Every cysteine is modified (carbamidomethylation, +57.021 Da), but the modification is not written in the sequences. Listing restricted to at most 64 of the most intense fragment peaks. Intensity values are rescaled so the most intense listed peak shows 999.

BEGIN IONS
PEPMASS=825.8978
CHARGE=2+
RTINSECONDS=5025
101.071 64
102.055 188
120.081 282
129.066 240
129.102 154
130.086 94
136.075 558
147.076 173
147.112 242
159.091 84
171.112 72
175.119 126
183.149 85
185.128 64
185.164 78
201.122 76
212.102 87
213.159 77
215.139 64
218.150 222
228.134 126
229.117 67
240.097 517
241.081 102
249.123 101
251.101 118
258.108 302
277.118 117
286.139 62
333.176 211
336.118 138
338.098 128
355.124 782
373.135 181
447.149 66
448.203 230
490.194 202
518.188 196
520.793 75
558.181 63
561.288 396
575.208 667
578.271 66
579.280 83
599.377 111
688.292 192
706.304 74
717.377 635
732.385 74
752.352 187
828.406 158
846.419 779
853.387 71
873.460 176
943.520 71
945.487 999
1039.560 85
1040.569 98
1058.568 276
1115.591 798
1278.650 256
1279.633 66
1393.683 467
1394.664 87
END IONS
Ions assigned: {"imm(Q)": 101.071, "a1": 102.055, "y1-H2O": 129.102, "y1-NH3": 130.086, "imm(Y)": 136.075, "y1": 147.112, "int GL": 171.112, "int LV-CO": 185.164, "y2-NH3": 201.122, "int LV": 213.159, "y2": 218.150, "int VE": 229.117, "b2-H2O": 240.097, "b2-NH3": 241.081, "b2": 258.108, "int VEG": 286.139, "y3": 333.176, "int DYG": 336.118, "b3-H2O": 355.124, "b3": 373.135, "y4": 448.203, "b4-H2O": 518.188, "y5": 561.288, "b5-H2O": 575.208, "b6-H2O": 688.292, "b6": 706.304, "y7": 717.377, "y8-H2O": 828.406, "y8": 846.419, "y9": 945.487, "y10-H2O": 1040.569, "y10": 1058.568, "y11": 1115.591, "y12": 1278.650, "y13": 1393.683}
Likeliest peptide: EQDYGLVEGVLDDAK [very high]
Mods: none
Chemical formula: C71H111N17O28
Monoisotopic mass: 1649.7784 Da
Matched intensity: 76%
Residues whose order the peaks leave open: E1-Q2, G9-V10

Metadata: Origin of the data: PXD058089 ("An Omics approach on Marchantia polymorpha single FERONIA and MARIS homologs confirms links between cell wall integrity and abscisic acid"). In terms of species, the sample is from Marchantia polymorpha. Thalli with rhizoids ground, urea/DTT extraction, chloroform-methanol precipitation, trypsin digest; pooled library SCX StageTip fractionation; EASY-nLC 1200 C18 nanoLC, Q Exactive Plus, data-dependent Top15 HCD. Experimental condition: run type: fraction series; material: thallus with rhizoids; pooled conditions: Tak-1, Tak-2, Mpfer-1, Mpmri-1; extract: strong cation exchange fractionation; fraction: SCX fraction 5. The proteins underwent trypsin digestion. Acquisition details: instrument Q Exactive Plus, fragmentation HCD.